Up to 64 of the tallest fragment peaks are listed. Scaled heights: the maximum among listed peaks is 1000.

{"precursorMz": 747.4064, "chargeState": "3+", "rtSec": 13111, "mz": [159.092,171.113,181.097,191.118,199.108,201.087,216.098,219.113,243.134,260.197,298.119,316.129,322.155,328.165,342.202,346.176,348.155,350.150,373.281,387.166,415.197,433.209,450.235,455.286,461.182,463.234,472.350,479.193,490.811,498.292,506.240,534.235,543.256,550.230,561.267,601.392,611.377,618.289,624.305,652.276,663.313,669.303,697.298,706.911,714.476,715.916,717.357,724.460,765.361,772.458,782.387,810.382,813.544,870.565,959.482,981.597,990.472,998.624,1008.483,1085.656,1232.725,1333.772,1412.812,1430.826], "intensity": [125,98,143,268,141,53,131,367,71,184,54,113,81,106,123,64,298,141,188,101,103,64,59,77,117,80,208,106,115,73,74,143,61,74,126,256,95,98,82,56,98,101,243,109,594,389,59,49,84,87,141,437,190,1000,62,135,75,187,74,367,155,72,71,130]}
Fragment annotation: 159.092 is imm W, 171.113 is internal PT-CO, 181.097 is internal PT-H2O, 191.118 is a2, 199.108 is internal PT, 201.087 is internal AE, 216.098 is internal SQ, 219.113 is b2, 243.134 is internal LE, 260.197 is y2, 298.119 is internal EW-H2O, 316.129 is internal EW, 322.155 is internal WY-CO, 328.165 is internal PTF-H2O, 342.202 is internal VLE, 346.176 is internal PTF, 348.155 is b3, 350.150 is internal WY, 373.281 is y3, 387.166 is internal AEW, 433.209 is internal PTFS, 455.286 is internal LEVL, 461.182 is internal EWY-H2O, 463.234 is internal WYL, 472.350 is y4, 479.193 is internal EWY, 490.811 is y9-H2O++, 506.240 is a4, 534.235 is b4, 550.230 is internal AEWY, 561.267 is internal PTFSQ, 601.392 is y5, 618.289 is internal PTFSQG, 669.303 is a5, 697.298 is b5, 706.911 is y13-H2O++, 714.476 is y6, 715.916 is y13++, 772.458 is y14++, 782.387 is a6, 810.382 is b6, 813.544 is y7, 870.565 is y8, 981.597 is y9-NH3, 990.472 is b8-H2O, 998.624 is y9, 1008.483 is b8, 1085.656 is y10, 1232.725 is y11, 1333.772 is y12, 1412.812 is y13-H2O, 1430.826 is y13
Rank 1: FAEWYLPTFSQGVLEVLLK - 99%
Elemental formula: C110H162N22O28; Calculated mass: 2239.1929 Da; Cleavages seen: 16 of 18; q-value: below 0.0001; From protein: GH01576p (msk, Q86NK4); Protein positions: 290-308; Species: Drosophila melanogaster; Neutral mass: 2239.197 Da

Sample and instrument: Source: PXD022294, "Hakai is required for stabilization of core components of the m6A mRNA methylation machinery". organism=Drosophila melanogaster. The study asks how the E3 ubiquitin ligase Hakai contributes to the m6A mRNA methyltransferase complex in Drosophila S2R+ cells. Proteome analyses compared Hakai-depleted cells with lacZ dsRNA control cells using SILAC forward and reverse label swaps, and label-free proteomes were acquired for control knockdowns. The peptides result from digestion with trypsin. The peptide ions were fragmented by HCD; the mass spectrometer was Q Exactive Plus.